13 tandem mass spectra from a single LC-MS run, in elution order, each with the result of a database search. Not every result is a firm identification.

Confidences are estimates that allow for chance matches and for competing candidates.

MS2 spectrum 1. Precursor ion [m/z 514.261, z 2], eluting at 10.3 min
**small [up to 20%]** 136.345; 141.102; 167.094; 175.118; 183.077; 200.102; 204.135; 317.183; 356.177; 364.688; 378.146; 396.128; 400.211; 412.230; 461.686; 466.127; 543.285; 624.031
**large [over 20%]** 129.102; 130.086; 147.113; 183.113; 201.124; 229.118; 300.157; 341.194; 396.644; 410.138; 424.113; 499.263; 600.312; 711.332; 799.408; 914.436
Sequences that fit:
1. LDAQTSAH[Carbamidomethyl]K, 0.75
Neutral mass: 1026.507 Da
Peak annotations:
- y1 +K, 147.11
- y2 +H[Carbamidomethyl], 341.19
- y3 +A, 412.23
- y4 +S, 499.26
- y5 +T, 600.31
- y6 2+ +Q, 364.69
- y7 +A, 799.41
- y7 2+, 400.21
- y8 +D, 914.44
- b2 +LD, 229.12
- b3 +A, 300.16
- y1-H2O, 129.10
- y1-NH3, 130.09
- y6-NH3 2+, 356.18
- a2, 201.12
- internal AQ, 200.10

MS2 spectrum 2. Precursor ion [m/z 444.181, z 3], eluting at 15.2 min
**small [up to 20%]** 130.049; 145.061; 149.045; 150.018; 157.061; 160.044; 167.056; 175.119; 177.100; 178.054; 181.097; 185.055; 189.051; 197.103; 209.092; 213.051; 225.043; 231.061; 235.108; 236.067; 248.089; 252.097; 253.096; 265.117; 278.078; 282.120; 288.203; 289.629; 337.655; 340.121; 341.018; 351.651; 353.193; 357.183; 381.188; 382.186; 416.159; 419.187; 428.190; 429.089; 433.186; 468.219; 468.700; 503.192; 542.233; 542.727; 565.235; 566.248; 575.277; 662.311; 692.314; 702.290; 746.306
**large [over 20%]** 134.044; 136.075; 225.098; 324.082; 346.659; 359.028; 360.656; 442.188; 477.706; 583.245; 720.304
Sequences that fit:
1. HSGVSDHYAEND, 0.99
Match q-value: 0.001
Neutral mass: 1329.521 Da
Residues whose order the peaks leave open: H1-S2
Peak annotations:
- y1 +D, 134.04
- y2 +N, 248.09
- b2 +HS, 225.10
- b3 +G, 282.12
- b4 +V, 381.19
- b5 +S, 468.22
- b6 +D, 583.25
- b7 +H, 720.30
- b7 2+, 360.66
- b8 2+ +Y, 442.19
- b9 2+ +A, 477.71
- y2-NH3, 231.06
- b6-H2O, 565.24
- b7-H2O, 702.29
- b7-H2O 2+, 351.65
- b8-H2O 2+, 433.19
- b9-H2O 2+, 468.70
- a2, 197.10
- a4, 353.19
- a7, 692.31
- internal SG, 145.06
- internal YA, 235.11
- internal DHY, 416.16
- immonium Y, 136.08

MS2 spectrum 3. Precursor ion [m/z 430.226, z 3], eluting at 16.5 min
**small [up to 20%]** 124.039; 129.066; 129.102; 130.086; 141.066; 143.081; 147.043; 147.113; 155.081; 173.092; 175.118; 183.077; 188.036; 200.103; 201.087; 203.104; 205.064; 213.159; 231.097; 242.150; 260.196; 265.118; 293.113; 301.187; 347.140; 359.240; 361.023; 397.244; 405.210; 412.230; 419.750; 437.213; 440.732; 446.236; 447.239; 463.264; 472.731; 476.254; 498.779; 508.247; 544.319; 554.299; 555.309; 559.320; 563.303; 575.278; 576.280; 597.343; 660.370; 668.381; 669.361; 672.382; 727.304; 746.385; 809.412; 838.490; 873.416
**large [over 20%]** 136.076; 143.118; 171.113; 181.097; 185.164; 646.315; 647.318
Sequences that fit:
1. YEASGIAK[Carbamidomethyl]HGAK, 0.75
Neutral mass: 1287.656 Da
Peak annotations:
- y1 +K, 147.11
- y4 +HGA, 412.23
- y5 +K[Carbamidomethyl], 597.34
- y6 +A, 668.38
- y8 +GI, 838.49
- y8 2+, 419.75
- y9 2+ +S, 463.26
- y10 2+ +A, 498.78
- y11 2+ +E, 563.30
- b2 +YE, 293.11
- y1-H2O, 129.10
- y1-NH3, 130.09
- y11-H2O 2+, 554.30
- a2, 265.12
- internal GIA, 242.15
- immonium Y, 136.08

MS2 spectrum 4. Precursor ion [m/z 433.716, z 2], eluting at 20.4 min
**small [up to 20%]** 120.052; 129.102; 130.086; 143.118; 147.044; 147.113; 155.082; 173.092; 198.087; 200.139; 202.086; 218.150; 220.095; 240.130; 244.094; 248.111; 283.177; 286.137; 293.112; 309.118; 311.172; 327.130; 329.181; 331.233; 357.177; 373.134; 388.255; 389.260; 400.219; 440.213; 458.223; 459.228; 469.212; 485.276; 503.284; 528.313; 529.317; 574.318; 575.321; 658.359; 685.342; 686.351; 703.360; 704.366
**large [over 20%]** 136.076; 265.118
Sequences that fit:
1. YEAS[Formyl]GIAK, 0.90
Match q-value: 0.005
Neutral mass: 865.417 Da
Residues whose order the peaks leave open: none
Peak annotations:
- y1 +K, 147.11
- y2 +A, 218.15
- y3 +I, 331.23
- y4 +G, 388.26
- y5 +S[Formyl], 503.28
- y6 +A, 574.32
- y7 +E, 703.36
- b2 +YE, 293.11
- y1-H2O, 129.10
- y1-NH3, 130.09
- y2-H2O, 200.14
- a2, 265.12
- internal AS[Formyl]G, 244.09
- internal S[Formyl]GI, 286.14
- internal AS[Formyl]GI, 357.18
- internal EAS[Formyl]G, 373.13
- immonium Y, 136.08

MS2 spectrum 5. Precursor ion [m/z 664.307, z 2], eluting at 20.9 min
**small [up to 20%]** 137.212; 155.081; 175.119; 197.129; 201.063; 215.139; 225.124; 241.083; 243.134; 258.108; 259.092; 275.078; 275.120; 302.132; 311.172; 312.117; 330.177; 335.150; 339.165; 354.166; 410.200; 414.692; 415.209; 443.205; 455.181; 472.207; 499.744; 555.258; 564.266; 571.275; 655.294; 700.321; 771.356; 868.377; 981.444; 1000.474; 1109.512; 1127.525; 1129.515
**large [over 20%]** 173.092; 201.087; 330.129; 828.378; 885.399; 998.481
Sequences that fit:
1. AEELGGAEVHC[Carbamidomethyl]R, 0.99
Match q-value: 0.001
Neutral mass: 1326.599 Da
Residues whose order the peaks leave open: A1-E2
Peak annotations:
- y1 +R, 175.12
- y2 +C[Carbamidomethyl], 335.15
- y3 +H, 472.21
- y4 +V, 571.28
- y5 +E, 700.32
- y6 +A, 771.36
- y7 +G, 828.38
- y7 2+, 414.69
- y8 +G, 885.40
- y8 2+, 443.21
- y9 +L, 998.48
- y9 2+, 499.74
- y10 +E, 1127.53
- y10 2+, 564.27
- b2 +AE, 201.09
- b3 +E, 330.13
- y3-NH3, 455.18
- y8-NH3, 868.38
- y10-H2O, 1109.51
- y10-H2O 2+, 555.26
- b3-H2O, 312.12
- a2, 173.09
- a3, 302.13
- internal EL-CO, 215.14
- internal EL-H2O, 225.12
- internal EE-H2O, 241.08
- internal EL, 243.13
- internal GAE, 258.11
- internal EE, 259.09

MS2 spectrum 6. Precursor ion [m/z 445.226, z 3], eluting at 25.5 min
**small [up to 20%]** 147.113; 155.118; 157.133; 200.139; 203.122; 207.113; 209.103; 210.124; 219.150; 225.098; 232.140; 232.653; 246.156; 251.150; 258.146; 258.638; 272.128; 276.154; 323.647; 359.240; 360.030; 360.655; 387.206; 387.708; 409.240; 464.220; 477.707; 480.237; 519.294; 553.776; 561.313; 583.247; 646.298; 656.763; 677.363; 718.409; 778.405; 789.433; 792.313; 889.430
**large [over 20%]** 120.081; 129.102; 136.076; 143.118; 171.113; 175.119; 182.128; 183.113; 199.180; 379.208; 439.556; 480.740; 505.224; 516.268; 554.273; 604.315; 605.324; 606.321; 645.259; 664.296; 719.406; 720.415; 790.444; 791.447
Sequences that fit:
1. QVFADKEHFGR, 0.95
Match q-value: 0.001
Neutral mass: 1332.656 Da
Residues whose order the peaks leave open: Q1-V2, A4-D5, K6-E7
Peak annotations:
- y1 +R, 175.12
- y2 +G, 232.14
- y3 +F, 379.21
- y4 +H, 516.27
- y4 2+, 258.64
- y6 2+ +KE, 387.21
- y8 2+ +AD, 480.24
- y9 2+ +F, 553.78
- b2-H2O, 210.12
- a2, 200.14
- immonium F, 120.08

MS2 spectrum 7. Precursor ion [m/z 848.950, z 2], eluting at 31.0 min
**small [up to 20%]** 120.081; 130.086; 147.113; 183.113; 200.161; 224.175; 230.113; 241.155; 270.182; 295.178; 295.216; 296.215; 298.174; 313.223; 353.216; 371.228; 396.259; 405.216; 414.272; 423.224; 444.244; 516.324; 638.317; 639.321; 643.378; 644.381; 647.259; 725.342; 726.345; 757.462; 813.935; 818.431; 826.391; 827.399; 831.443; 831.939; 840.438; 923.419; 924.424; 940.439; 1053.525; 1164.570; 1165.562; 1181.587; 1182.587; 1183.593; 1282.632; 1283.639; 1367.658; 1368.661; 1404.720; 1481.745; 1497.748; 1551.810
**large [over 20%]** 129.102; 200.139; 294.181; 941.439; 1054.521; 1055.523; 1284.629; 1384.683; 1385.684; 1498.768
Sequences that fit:
1. AKLTTQINTSSQEFK isolated at M+1, 0.99
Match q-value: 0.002
Neutral mass: 1695.885 Da (M+1 peak)
Residues whose order the peaks leave open: A1-K2, S11-Q12
Peak annotations:
- y1 +K, 147.11
- y2 +F, 294.18
- y3 +E, 423.22
- y5 +SQ, 638.32
- y6 +S, 725.34
- y7 +T, 826.39
- y8 +N, 940.44
- y9 +I, 1053.53
- y10 +Q, 1181.59
- y11 +T, 1282.63
- b2 +AK, 200.14
- b3 +L, 313.22
- b4 +T, 414.27
- b6 +TQ, 643.38
- y1-H2O, 129.10
- y1-NH3, 130.09
- y3-H2O, 405.22
- y8-NH3, 923.42
- b2-NH3, 183.11
- b3-H2O, 295.22
- b4-H2O, 396.26
- b13-NH3, 1385.68
- internal LTTQ, 444.24
- immonium F, 120.08
- y5 isotope, 639.32
- b6 isotope, 644.38
- y6 isotope, 726.35
- y7 isotope, 827.40
- y8-NH3 isotope, 924.42
- y8 isotope, 941.44
- y9 isotope, 1054.52
- y9 2nd isotope, 1055.52
- y10 isotope, 1182.59
- y10 2nd isotope, 1183.59
- y11 isotope, 1283.64

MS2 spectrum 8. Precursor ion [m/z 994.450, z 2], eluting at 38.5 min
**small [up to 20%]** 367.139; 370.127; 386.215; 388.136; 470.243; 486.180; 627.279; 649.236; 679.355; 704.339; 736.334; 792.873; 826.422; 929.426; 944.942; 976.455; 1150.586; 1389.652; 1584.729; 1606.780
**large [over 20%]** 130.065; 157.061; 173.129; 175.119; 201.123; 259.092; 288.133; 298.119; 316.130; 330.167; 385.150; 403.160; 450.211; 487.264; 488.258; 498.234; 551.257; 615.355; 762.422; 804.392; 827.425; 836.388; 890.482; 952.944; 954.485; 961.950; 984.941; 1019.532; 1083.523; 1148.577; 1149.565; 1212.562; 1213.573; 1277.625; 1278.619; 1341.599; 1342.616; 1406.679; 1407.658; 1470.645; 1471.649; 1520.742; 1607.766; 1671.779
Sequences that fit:
1. EWSLEEEEQFKTQM[Oxidation]R isolated at M+2, 0.99
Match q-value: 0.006
Neutral mass: 1986.885 Da (M+2 peak)
Residues whose order the peaks leave open: E1-W2, Q13-M14
Peak annotations:
- y1 +R, 175.12
- y3 +QM[Oxidation], 450.21
- y4 +T, 551.26
- y5 +K, 679.36
- y6 +F, 826.42
- y7 +Q, 954.49
- y8 +E, 1083.52
- y9 +E, 1212.56
- y10 +E, 1341.60
- y11 +E, 1470.65
- b2 +EW, 316.13
- b3 +S, 403.16
- y3-CH4SO, 386.22
- y4-CH4SO, 487.26
- y5-CH4SO, 615.36
- y6-CH4SO, 762.42
- y7-CH4SO, 890.48
- y8-CH4SO, 1019.53
- b2-H2O, 298.12
- b3-H2O, 385.15
- b4-H2O, 498.23
- b5-H2O, 627.28
- a2, 288.13
- precursor-NH3 2+, 984.94
- internal SLE, 330.17
- internal EEE, 388.14
- y6 isotope, 827.43
- y9 isotope, 1213.57
- y11 isotope, 1471.65

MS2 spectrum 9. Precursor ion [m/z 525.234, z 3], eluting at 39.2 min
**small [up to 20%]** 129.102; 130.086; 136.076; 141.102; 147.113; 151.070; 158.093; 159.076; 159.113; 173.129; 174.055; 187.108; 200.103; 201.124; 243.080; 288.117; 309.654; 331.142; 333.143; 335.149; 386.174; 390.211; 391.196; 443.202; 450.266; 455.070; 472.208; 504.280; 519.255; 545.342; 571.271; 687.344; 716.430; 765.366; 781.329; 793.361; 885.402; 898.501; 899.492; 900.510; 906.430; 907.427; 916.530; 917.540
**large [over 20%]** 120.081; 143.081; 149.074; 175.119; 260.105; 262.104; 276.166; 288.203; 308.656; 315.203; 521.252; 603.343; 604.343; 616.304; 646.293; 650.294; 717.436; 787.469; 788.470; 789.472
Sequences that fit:
1. N[Deamidated]NRPYFMEMNTR, 0.75
2. NN[Deamidated]RPYFMEMNTR, 0.25
Neutral mass: 1572.680 Da
Peak annotations (top candidate):
- y1 +R, 175.12
- y2 +T, 276.17
- y3 +N, 390.21
- y4 +M, 521.25
- y5 +E, 650.29
- y6 +M, 781.33
- b3 +N[Deamidated]NR, 386.17
- b5 +PY, 646.29
- b6 +F, 793.36
- y1-NH3, 158.09
- a6, 765.37
- immonium F, 120.08
- immonium Y, 136.08

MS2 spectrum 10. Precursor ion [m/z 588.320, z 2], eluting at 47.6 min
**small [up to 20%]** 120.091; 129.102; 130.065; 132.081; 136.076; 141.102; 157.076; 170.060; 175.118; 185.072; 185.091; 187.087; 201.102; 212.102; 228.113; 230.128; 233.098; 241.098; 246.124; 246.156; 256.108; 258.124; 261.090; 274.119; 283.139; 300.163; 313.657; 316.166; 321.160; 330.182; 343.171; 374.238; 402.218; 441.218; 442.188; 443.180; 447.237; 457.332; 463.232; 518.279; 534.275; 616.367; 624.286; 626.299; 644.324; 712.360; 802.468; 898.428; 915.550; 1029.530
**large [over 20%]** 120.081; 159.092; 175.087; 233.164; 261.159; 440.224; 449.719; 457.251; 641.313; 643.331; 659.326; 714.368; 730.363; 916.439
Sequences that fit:
1. EMLSVLEGVAK, 0.45
Neutral mass: 1174.625 Da
Peak annotations:
- y4, 374.24
- y6 +LE, 616.37
- y8 +SV, 802.47
- y9 +L, 915.55
- b2 +EM, 261.09
- b10, 1029.53
- y1-H2O, 129.10
- a2, 233.10

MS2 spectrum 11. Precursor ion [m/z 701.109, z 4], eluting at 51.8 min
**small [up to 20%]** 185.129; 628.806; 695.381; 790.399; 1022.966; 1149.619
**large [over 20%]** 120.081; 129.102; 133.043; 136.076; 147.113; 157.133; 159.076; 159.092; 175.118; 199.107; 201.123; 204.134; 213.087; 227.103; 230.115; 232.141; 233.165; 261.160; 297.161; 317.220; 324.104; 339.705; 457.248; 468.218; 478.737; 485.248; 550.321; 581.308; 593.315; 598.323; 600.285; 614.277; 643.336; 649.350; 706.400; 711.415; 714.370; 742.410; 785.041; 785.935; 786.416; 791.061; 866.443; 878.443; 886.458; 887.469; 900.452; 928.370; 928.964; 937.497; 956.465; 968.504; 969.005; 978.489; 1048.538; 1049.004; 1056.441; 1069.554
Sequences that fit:
1. KHAQGAIC[Carbamidomethyl]YTTSPVHTLDNFLELGK isolated at M+1, 0.90
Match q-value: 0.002
Neutral mass: 2800.407 Da (M+1 peak)
Residues whose order the peaks leave open: K1-A6, C8-Y9, T10-H15, T16-E22
Peak annotations:
- y1 +K, 147.11
- y2 +G, 204.13
- y3 +L, 317.22
- y10, 1149.62
- y16 2+, 886.46
- b6, 593.32
- b6 2+, 297.16
- b7 +I, 706.40
- y1-H2O, 129.10
- immonium F, 120.08
- immonium C(cam), 133.04
- immonium Y, 136.08

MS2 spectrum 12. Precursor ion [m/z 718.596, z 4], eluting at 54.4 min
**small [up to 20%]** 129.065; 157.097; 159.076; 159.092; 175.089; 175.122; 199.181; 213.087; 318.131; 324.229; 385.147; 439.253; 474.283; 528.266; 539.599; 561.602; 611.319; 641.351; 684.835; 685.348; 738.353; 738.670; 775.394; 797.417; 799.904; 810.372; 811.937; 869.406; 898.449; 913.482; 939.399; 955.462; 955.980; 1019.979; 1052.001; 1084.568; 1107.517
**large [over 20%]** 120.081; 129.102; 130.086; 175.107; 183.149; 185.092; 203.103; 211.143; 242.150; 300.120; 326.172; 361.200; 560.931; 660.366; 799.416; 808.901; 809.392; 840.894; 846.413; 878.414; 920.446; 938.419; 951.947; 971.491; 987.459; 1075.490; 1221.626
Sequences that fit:
1. TTDPLLQEAFGW[Oxidation]QM[Oxidation]HLSSHWIWR, 0.70
Neutral mass: 2870.355 Da
Peak annotations:
- y2 +WR, 361.20
- y3 +I, 474.28
- y4 +W, 660.37
- y5 +H, 797.42
- y7 +SS, 971.49
- y8 +L, 1084.57
- y9 +H, 1221.63
- y9 2+, 611.32
- y10 2+ +M[Oxidation], 684.84
- y13 2+ +GW[Oxidation]Q, 878.41
- y14 2+ +F, 951.95
- y15 2+ +A, 987.46
- y16 2+ +E, 1052.00
- b2 +TT, 203.10
- b3 +D, 318.13
- b5 +PL, 528.27
- b6 +L, 641.35
- b8 +QE, 898.45
- y12-H2O 2+, 840.89
- y13-CH4SO 2+, 846.41
- y13-H2O 2+, 869.41
- y15-CH4SO 2+, 955.46
- y17-NH3 2+, 1107.52
- b2-H2O, 185.09
- b3-H2O, 300.12
- a2, 175.11
- internal PL-CO, 183.15
- internal PL, 211.14
- internal DP, 213.09
- internal LQ, 242.15
- internal PLL, 324.23
- internal DPL, 326.17
- internal DPLL, 439.25
- immonium F, 120.08
- immonium W, 159.09

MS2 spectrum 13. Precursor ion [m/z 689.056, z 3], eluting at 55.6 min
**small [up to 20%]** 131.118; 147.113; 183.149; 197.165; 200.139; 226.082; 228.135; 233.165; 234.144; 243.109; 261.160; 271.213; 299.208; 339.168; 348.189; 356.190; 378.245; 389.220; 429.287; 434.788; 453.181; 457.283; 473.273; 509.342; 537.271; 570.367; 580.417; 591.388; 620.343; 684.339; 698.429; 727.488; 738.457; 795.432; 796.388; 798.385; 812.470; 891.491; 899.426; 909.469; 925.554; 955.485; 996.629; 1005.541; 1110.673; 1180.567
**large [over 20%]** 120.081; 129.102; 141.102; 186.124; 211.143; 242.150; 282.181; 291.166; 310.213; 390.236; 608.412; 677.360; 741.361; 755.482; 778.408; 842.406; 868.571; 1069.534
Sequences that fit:
1. K[Carbamidomethyl]IPLVFLQNITGFM[Oxidation]VGSK, 0.50
2. [Carbamidomethyl]-KIPLVFLQNITGFM[Oxidation]VGSK, 0.40
Neutral mass: 2064.146 Da
Peak annotations (top candidate):
- y1 +K, 147.11
- y2 +S, 234.14
- y3 +G, 291.17
- y4 +V, 390.24
- y5 +M[Oxidation], 537.27
- y6 +F, 684.34
- y7 +G, 741.36
- y8 +T, 842.41
- y9 +I, 955.49
- y10 +N, 1069.53
- b2 +K[Carbamidomethyl]I, 299.21
- b4 +PL, 509.34
- b5 +V, 608.41
- b6 +F, 755.48
- b6 2+, 378.25
- b7 +L, 868.57
- b7 2+, 434.79
- b8 +Q, 996.63
- b9 +N, 1110.67
- y1-H2O, 129.10
- y5-CH4SO, 473.27
- y6-CH4SO, 620.34
- y7-CH4SO, 677.36
- y8-CH4SO, 778.41
- y9-CH4SO, 891.49
- y10-CH4SO, 1005.54
- y11-NH3, 1180.57
- b2-NH3, 282.18
- b2-H2O 2+, 141.10
- b5-NH3, 591.39
- b6-NH3, 738.46
- a2, 271.21
- a5, 580.42
- a6, 727.49
- internal IP-CO, 183.15
- internal NI-CO, 200.14
- internal IP, 211.14
- internal NI, 228.14
- internal FL-CO, 233.17
- internal LQ, 242.15
- internal QN, 243.11
- internal FL, 261.16
- internal PLV, 310.21
- internal LQN, 356.19
- internal FLQ, 389.22
- internal TGFM[Oxidation], 453.18
- internal PLVF, 457.28
- internal PLVFL, 570.37
- immonium F, 120.08

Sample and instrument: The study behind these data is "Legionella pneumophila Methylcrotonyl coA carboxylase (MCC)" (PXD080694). Species listed for the study: Legionella pneumophila subsp. pneumophila and Legionella pneumophila subsp. pneumophila str. Philadelphia 1. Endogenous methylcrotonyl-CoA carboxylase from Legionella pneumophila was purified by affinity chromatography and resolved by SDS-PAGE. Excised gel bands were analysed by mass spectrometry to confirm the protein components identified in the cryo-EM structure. StrepXT affinity purification, SDS-PAGE, gel band excision, digestion, LC-MS/MS on Orbitrap Exploris 240. Recorded for this sample: strain: Philadelphia 1 (ATCC 33152); extract: StrepXT affinity purification, SDS-PAGE gel band. The peptides come from proteins digested with trypsin. The instrument in this experiment was Orbitrap Exploris 240.